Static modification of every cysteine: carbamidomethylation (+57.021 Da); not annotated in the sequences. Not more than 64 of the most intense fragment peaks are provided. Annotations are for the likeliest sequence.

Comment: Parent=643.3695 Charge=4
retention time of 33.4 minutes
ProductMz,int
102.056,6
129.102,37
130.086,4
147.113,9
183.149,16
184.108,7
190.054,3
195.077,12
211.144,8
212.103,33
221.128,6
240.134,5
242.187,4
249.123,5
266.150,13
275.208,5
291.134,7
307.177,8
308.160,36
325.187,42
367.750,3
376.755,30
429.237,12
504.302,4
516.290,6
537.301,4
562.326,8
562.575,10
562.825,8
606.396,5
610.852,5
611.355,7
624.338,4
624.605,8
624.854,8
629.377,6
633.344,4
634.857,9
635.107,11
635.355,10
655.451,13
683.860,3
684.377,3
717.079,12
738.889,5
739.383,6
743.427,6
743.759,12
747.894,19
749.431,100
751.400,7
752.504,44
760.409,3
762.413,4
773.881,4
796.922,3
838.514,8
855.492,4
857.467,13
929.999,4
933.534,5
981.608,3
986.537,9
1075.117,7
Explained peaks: Imm-E = 102.056 | y1-H2O = 129.102 | y1-NH3 = 130.086 | y1 = 147.113 | int(PL-CO) = 183.149 | a2 = 184.108 | b2-NH3 = 195.077 | int(PL) = 211.144 | b2 = 212.103 | int(LK) = 242.187 | y2 = 275.208 | b3-H2O = 307.177 | b3-NH3 = 308.160 | b3 = 325.187 | y7²⁺ = 376.755 | int(PPSVGV) = 537.301 | y21⁴⁺ = 562.326 | y21⁴⁺ 13C = 562.575 | y21⁴⁺ 13C2 = 562.825 | int(PPVALK) = 606.396 | y6 = 655.451 | y20³⁺ = 717.079 | y21³⁺ = 749.431 | y7 = 752.504 | b8 = 762.413 | y15²⁺ = 855.492 | y17²⁺ = 933.534 | y9 = 981.608 | y20²⁺ = 1075.117
Candidate sequences:
1) NPLPPSVGVVDKKEETQPPVALKK (confidence 90%)
Molecular formula: C116H196N30O35
Mass error: +0.4 ppm
Intensity explained: 67%
Protein match: SERPINE1 mRNA-binding protein 1 (SERBP1, Q8NC51)
Position in protein: 80-103
Organism: Homo sapiens
Observed mass: 2569.449 Da

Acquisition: The sample was taken from Homo sapiens. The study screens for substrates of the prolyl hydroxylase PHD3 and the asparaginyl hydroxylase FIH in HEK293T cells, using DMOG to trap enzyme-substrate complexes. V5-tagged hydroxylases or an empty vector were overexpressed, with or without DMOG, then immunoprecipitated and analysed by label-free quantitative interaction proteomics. Sample conditions: strain: HEK293T; medium: DMEM with 10% fetal calf serum and 2 mM glutamine; method: Q Exactive, HCD, label-free. Cleavage enzyme: trypsin. Spectra were acquired by HCD fragmentation.